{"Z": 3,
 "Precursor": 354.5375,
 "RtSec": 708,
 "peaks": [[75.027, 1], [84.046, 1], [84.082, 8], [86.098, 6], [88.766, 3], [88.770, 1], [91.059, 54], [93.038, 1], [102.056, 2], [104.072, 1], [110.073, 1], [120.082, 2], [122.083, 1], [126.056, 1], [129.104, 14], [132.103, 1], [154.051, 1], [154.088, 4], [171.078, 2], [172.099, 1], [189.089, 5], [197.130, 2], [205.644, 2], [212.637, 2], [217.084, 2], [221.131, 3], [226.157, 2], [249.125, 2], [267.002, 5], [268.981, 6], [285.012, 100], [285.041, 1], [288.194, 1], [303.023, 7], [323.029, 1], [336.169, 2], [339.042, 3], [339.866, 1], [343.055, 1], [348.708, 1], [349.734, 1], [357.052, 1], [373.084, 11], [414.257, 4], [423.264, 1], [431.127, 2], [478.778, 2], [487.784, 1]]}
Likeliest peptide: SEEEKAKKL
Match probability: 65%
Competing matches: none found
Observed mass: 1060.591 Da
Ion assignments: 84.046 [immonium E-H2O] | 84.082 [immonium K-NH3] | 86.098 [immonium L/I] | 102.056 [immonium E] | 132.103 [y1+] | 189.089 [a2+] | 217.084 [b2+] | 349.734 [y6-H2O++] | 414.257 [y7-H2O++] | 423.264 [y7++] | 478.778 [y8-H2O++] | 487.784 [y8++]

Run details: Source species: Homo sapiens. Recorded for this sample: strain: HAP1; material: cultured cells; extract: HLA class I immunopeptides (W6/32 immunoprecipitation). Enzyme: none (no digestion step). Acquisition: HCD on Q Exactive HF.